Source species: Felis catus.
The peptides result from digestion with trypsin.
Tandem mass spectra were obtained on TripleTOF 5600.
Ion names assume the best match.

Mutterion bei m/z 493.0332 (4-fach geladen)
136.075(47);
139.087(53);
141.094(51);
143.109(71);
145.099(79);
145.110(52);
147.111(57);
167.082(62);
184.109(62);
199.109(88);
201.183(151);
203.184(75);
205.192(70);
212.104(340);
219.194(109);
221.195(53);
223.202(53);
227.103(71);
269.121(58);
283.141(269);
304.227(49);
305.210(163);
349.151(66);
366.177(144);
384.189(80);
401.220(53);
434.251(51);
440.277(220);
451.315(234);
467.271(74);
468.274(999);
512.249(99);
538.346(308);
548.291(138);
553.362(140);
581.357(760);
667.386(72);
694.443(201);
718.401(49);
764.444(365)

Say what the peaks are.
451.315	y1
538.346	y2
667.386	y3
764.444	y4
468.274	b1
581.357	b2
694.443	b3
440.277	a1
553.362	a2
184.109	int PN-CO
212.104	int PN
227.103	int PE
283.141	int PNA
384.189	int PNAT
136.075	imm Y
305.210	cleaved tag

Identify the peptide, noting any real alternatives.
[+304.2054]-YLIPNATQPESK[+304.2054] - near certain, 99%

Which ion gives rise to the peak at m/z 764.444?
The ion y4 accounts for m/z 764.444: the last 4 residues (PESK), charge 1+.

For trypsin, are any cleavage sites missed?
Missed sites: 0.

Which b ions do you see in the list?
b1, b2 and b3.

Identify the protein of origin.
14-3-3 domain-containing protein (YWHAB, A0ABI7YDN1), residues 136 to 147.